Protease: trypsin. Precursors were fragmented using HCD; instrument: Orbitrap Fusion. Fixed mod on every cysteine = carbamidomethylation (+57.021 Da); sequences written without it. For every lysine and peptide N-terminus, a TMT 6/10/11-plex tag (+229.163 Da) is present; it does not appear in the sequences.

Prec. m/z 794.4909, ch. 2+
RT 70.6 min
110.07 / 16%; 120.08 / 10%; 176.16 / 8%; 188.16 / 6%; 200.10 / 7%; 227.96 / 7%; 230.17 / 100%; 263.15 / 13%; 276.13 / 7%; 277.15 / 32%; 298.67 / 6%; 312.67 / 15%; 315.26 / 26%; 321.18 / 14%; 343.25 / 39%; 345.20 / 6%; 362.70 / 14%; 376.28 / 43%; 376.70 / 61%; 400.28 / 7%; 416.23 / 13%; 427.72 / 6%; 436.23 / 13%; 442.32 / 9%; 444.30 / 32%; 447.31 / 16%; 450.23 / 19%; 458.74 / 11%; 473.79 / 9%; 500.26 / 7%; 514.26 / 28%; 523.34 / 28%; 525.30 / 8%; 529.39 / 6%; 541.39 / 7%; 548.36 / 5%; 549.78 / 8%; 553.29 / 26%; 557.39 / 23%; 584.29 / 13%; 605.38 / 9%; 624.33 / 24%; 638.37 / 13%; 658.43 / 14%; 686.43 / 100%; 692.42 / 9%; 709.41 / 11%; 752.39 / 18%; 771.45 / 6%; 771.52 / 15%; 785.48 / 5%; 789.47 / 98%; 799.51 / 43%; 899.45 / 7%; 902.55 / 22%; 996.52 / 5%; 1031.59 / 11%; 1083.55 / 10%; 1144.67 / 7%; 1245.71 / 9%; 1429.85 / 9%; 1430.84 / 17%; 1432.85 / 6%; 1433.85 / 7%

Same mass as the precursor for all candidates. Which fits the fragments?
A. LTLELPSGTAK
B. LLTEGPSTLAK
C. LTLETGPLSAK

It's A: LTLELPSGTAK. Per candidate, the matched b and y ions number 15 for A, 8 for B and 10 for C.

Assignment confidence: very high, 99%
Assignments: {"230.17": "intact tag", "315.26": "a1", "343.25": "b1", "376.28": "y1", "444.30": "b2", "447.31": "y2", "529.39": "a3", "548.36": "y3", "557.39": "b3", "605.38": "y4", "658.43": "a4", "686.43": "b4", "692.42": "y5", "771.45": "y6-H2O", "771.52": "a5", "785.48": "prec-H2O++", "789.47": "y6", "799.51": "b5", "902.55": "y7", "1031.59": "y8", "1144.67": "y9", "1245.71": "y10"}